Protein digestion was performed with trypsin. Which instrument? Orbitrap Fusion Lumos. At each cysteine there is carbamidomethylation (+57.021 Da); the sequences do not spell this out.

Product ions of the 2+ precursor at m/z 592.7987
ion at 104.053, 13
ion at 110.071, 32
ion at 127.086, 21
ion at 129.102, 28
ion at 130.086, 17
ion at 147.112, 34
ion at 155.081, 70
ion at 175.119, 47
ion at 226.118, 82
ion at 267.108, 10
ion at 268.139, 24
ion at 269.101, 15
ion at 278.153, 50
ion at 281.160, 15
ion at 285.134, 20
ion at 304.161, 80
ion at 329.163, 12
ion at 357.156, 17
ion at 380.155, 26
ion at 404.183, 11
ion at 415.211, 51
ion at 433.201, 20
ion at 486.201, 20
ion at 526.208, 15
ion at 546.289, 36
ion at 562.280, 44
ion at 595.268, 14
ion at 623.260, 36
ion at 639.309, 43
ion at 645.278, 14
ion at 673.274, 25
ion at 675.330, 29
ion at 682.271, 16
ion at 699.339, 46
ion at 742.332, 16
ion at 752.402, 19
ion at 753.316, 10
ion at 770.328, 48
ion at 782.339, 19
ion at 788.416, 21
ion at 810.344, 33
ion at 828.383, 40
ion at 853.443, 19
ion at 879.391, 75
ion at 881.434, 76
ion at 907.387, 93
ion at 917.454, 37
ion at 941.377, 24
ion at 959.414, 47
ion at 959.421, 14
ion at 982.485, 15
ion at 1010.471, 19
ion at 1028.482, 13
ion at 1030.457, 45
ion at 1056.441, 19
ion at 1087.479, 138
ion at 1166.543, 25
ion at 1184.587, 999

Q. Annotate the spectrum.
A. {"175.119": "y1+", "304.161": "y2+", "433.201": "y3+", "546.289": "y4+", "675.330": "y5+", "788.416": "y6+", "917.454": "y7+", "268.139": "b2+", "639.309": "b5+", "752.402": "b6+", "881.434": "b7+", "1010.471": "b8+", "329.163": "y5-H2O++", "380.155": "b3-NH3+", "853.443": "a7+", "982.485": "a8+", "1184.587": "prec+"}

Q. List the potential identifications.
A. [Gln->pyro-Glu]-QRELEIEER
Conf.: 99%

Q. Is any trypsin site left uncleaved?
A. Yes; the enzyme missed 1, after R2.

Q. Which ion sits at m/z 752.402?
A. The annotation at m/z 752.402 is b6+, which stands for the first 6 residues (QRELEI), charge 1+.

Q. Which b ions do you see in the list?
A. b2, b5, b6, b7 and b8.